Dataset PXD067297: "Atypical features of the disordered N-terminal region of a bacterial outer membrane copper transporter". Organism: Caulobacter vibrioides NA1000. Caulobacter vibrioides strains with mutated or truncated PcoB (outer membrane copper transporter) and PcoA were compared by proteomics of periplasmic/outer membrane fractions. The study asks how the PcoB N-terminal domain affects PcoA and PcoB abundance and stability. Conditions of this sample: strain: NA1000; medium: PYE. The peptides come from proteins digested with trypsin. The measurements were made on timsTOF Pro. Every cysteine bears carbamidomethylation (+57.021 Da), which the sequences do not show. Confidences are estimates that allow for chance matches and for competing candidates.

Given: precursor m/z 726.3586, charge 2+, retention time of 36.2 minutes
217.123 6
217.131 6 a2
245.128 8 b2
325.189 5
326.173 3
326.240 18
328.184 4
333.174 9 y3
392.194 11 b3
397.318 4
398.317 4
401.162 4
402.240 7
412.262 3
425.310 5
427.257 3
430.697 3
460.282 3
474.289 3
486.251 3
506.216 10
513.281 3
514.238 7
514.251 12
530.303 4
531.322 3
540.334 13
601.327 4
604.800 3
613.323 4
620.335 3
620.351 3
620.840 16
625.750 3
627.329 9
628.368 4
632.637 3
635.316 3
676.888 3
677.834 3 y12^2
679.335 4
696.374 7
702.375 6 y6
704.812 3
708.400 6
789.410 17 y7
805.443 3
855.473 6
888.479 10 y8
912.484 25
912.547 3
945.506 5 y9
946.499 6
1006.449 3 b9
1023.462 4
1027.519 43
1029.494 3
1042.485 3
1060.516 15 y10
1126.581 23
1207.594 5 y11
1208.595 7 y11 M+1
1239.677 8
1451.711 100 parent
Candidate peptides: {"PFFDGVSQQLADK": "firm, 99%"}
PTMs: none | Chemical formula: C66H98N16O21 | Calculated monoisotopic mass: 1450.7092 Da | Intensity explained: 38% | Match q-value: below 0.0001 | Protein match: NADH-quinone oxidoreductase subunit B (nuoB, B8GWV5) | Organism: Caulobacter vibrioides | Peptide ends: one end was not made by the enzyme | Residues the ladder does not order: A11-K13